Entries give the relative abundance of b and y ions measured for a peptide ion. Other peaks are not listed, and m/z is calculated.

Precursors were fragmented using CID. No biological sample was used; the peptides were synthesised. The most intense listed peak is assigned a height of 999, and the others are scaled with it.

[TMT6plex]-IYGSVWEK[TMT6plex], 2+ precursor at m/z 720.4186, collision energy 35
m/z: 343.25; intensity: 519; ion: b1
m/z: 376.28; intensity: 460; ion: y1
m/z: 505.32; intensity: 290; ion: y2
m/z: 506.32; intensity: 330; ion: b2
m/z: 563.34; intensity: 170; ion: b3
m/z: 650.37; intensity: 350; ion: b4
m/z: 691.40; intensity: 639; ion: y3
m/z: 749.44; intensity: 330; ion: b5
m/z: 790.47; intensity: 190; ion: y4
m/z: 877.50; intensity: 170; ion: y5
m/z: 934.52; intensity: 519; ion: y6
m/z: 935.52; intensity: 340; ion: b6
m/z: 1064.56; intensity: 360; ion: b7
m/z: 1097.58; intensity: 999; ion: y7

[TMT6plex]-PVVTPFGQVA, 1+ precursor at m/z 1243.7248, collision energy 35
m/z: 426.29; intensity: 280; ion: b2
m/z: 525.36; intensity: 539; ion: b3
m/z: 618.32; intensity: 150; ion: y6
m/z: 626.41; intensity: 999; ion: b4
m/z: 719.37; intensity: 70; ion: y7
m/z: 723.46; intensity: 10; ion: b5
m/z: 818.44; intensity: 10; ion: y8
m/z: 870.53; intensity: 120; ion: b6
m/z: 927.55; intensity: 90; ion: b7
m/z: 1055.61; intensity: 230; ion: b8
m/z: 1154.68; intensity: 190; ion: b9

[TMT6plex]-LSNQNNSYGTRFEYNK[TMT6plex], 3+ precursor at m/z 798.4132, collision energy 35
m/z: 343.25; intensity: 350; ion: b1
m/z: 376.28; intensity: 350; ion: y1
m/z: 430.29; intensity: 150; ion: b2
m/z: 490.32; intensity: 250; ion: y2
m/z: 543.30; intensity: 100; ion: y6++
m/z: 544.33; intensity: 200; ion: b3
m/z: 593.82; intensity: 100; ion: y7++
m/z: 622.34; intensity: 200; ion: y8++
m/z: 653.38; intensity: 999; ion: y3
m/z: 672.39; intensity: 300; ion: b4
m/z: 703.87; intensity: 100; ion: y9++
m/z: 732.87; intensity: 599; ion: b11++
m/z: 782.42; intensity: 549; ion: y4
m/z: 786.43; intensity: 799; ion: b5
m/z: 806.41; intensity: 50; ion: b12++
m/z: 861.43; intensity: 150; ion: y12++
m/z: 870.93; intensity: 599; ion: b13++
m/z: 900.47; intensity: 200; ion: b6
m/z: 925.46; intensity: 200; ion: y13++
m/z: 929.49; intensity: 500; ion: y5
m/z: 952.46; intensity: 150; ion: b14++
m/z: 982.48; intensity: 400; ion: y14++
m/z: 987.51; intensity: 300; ion: b7
m/z: 1009.48; intensity: 599; ion: b15++
m/z: 1025.99; intensity: 949; ion: y15++
m/z: 1085.59; intensity: 50; ion: y6
m/z: 1150.57; intensity: 250; ion: b8
m/z: 1207.59; intensity: 100; ion: b9
m/z: 1308.64; intensity: 50; ion: b10

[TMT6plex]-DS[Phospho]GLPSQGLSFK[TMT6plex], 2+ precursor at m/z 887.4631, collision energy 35
m/z: 345.20; intensity: 150; ion: b1
m/z: 376.28; intensity: 140; ion: y1
m/z: 512.20; intensity: 100; ion: b2
m/z: 523.34; intensity: 70; ion: y2
m/z: 546.82; intensity: 20; ion: y8++
m/z: 569.22; intensity: 30; ion: b3
m/z: 603.36; intensity: 30; ion: y9++
m/z: 610.38; intensity: 120; ion: y3
m/z: 682.30; intensity: 569; ion: b4
m/z: 715.37; intensity: 20; ion: y11++
m/z: 723.46; intensity: 40; ion: y4
m/z: 779.35; intensity: 30; ion: b5
m/z: 780.48; intensity: 170; ion: y5
m/z: 866.39; intensity: 60; ion: b6
m/z: 908.54; intensity: 50; ion: y6
m/z: 994.44; intensity: 30; ion: b7
m/z: 995.57; intensity: 30; ion: y7
m/z: 1051.47; intensity: 20; ion: b8
m/z: 1092.63; intensity: 999; ion: y8
m/z: 1164.55; intensity: 60; ion: b9
m/z: 1205.71; intensity: 40; ion: y9
m/z: 1251.58; intensity: 20; ion: b10
m/z: 1262.73; intensity: 290; ion: y10
m/z: 1398.65; intensity: 20; ion: b11
m/z: 1429.73; intensity: 90; ion: y11

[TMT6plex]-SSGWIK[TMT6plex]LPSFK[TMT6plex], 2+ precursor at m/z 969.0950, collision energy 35
m/z: 317.20; intensity: 20; ion: b1
m/z: 376.28; intensity: 260; ion: y1
m/z: 404.23; intensity: 30; ion: b2
m/z: 461.26; intensity: 40; ion: b3
m/z: 523.34; intensity: 100; ion: y2
m/z: 559.34; intensity: 50; ion: b6++
m/z: 589.39; intensity: 80; ion: y6++
m/z: 610.38; intensity: 50; ion: y3
m/z: 615.88; intensity: 60; ion: b7++
m/z: 645.93; intensity: 70; ion: y7++
m/z: 647.34; intensity: 160; ion: b4
m/z: 707.43; intensity: 999; ion: y4
m/z: 707.93; intensity: 280; ion: b9++
m/z: 738.97; intensity: 70; ion: y8++
m/z: 760.42; intensity: 200; ion: b5
m/z: 767.48; intensity: 120; ion: y9++
m/z: 781.46; intensity: 80; ion: b10++
m/z: 811.00; intensity: 190; ion: y10++
m/z: 820.51; intensity: 330; ion: y5
m/z: 1117.68; intensity: 529; ion: b6
m/z: 1177.77; intensity: 240; ion: y6
m/z: 1230.76; intensity: 799; ion: b7
m/z: 1290.85; intensity: 160; ion: y7
m/z: 1414.85; intensity: 50; ion: b9
m/z: 1476.93; intensity: 20; ion: y8
m/z: 1533.96; intensity: 80; ion: y9
m/z: 1561.91; intensity: 80; ion: b10
m/z: 1620.99; intensity: 40; ion: y10

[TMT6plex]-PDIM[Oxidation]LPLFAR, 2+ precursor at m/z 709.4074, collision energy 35
m/z: 358.73; intensity: 20; ion: y6++
m/z: 393.22; intensity: 10; ion: y3
m/z: 442.25; intensity: 999; ion: b2
m/z: 555.33; intensity: 170; ion: b3
m/z: 603.36; intensity: 120; ion: y5
m/z: 716.45; intensity: 70; ion: y6
m/z: 815.45; intensity: 140; ion: b5
m/z: 863.48; intensity: 50; ion: y7
m/z: 912.51; intensity: 519; ion: b6
m/z: 976.56; intensity: 410; ion: y8
m/z: 1025.59; intensity: 60; ion: b7
m/z: 1091.59; intensity: 20; ion: y9
m/z: 1172.66; intensity: 30; ion: b8
m/z: 1243.70; intensity: 60; ion: b9

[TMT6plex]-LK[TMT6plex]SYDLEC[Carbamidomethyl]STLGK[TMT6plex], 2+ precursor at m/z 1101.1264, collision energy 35
m/z: 343.25; intensity: 30; ion: b1
m/z: 376.28; intensity: 80; ion: y1
m/z: 433.30; intensity: 200; ion: y2
m/z: 546.38; intensity: 80; ion: y3
m/z: 647.43; intensity: 90; ion: y4
m/z: 654.38; intensity: 20; ion: b7++
m/z: 700.51; intensity: 160; ion: b2
m/z: 734.46; intensity: 130; ion: y5
m/z: 777.92; intensity: 20; ion: b9++
m/z: 787.54; intensity: 50; ion: b3
m/z: 828.44; intensity: 50; ion: b10++
m/z: 884.98; intensity: 30; ion: b11++
m/z: 894.49; intensity: 250; ion: y6
m/z: 913.49; intensity: 50; ion: b12++
m/z: 930.00; intensity: 110; ion: y12++
m/z: 950.61; intensity: 70; ion: b4
m/z: 1023.53; intensity: 490; ion: y7
m/z: 1065.63; intensity: 999; ion: b5
m/z: 1136.62; intensity: 759; ion: y8
m/z: 1178.72; intensity: 100; ion: b6
m/z: 1251.65; intensity: 110; ion: y9
m/z: 1307.76; intensity: 250; ion: b7
m/z: 1414.71; intensity: 80; ion: y10
m/z: 1467.79; intensity: 50; ion: b8
m/z: 1501.74; intensity: 200; ion: y11
m/z: 1554.82; intensity: 40; ion: b9
m/z: 1655.87; intensity: 50; ion: b10
m/z: 1768.96; intensity: 150; ion: b11
m/z: 1825.98; intensity: 80; ion: b12
m/z: 1859.00; intensity: 80; ion: y12

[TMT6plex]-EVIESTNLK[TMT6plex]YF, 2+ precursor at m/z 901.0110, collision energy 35
m/z: 359.21; intensity: 360; ion: b1
m/z: 457.27; intensity: 30; ion: y5++
m/z: 458.28; intensity: 380; ion: b2
m/z: 571.37; intensity: 300; ion: b3
m/z: 672.37; intensity: 50; ion: y9++
m/z: 686.41; intensity: 240; ion: y3
m/z: 700.41; intensity: 420; ion: b4
m/z: 736.94; intensity: 999; ion: b9++
m/z: 787.44; intensity: 130; ion: b5
m/z: 799.49; intensity: 120; ion: y4
m/z: 818.47; intensity: 569; ion: b10++
m/z: 888.49; intensity: 50; ion: b6
m/z: 913.53; intensity: 110; ion: y5
m/z: 1002.53; intensity: 160; ion: b7
m/z: 1014.58; intensity: 160; ion: y6
m/z: 1101.61; intensity: 430; ion: y7
m/z: 1115.61; intensity: 190; ion: b8
m/z: 1230.66; intensity: 380; ion: y8
m/z: 1343.74; intensity: 310; ion: y9
m/z: 1442.81; intensity: 190; ion: y10

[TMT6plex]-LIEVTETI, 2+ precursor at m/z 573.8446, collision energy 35
m/z: 233.15; intensity: 360; ion: y2
m/z: 343.25; intensity: 80; ion: b1
m/z: 362.19; intensity: 80; ion: y3
m/z: 456.34; intensity: 80; ion: b2
m/z: 463.24; intensity: 200; ion: y4
m/z: 562.31; intensity: 80; ion: y5
m/z: 585.38; intensity: 40; ion: b3
m/z: 684.45; intensity: 360; ion: b4
m/z: 691.35; intensity: 40; ion: y6
m/z: 785.50; intensity: 200; ion: b5
m/z: 914.54; intensity: 999; ion: b6
m/z: 1015.59; intensity: 120; ion: b7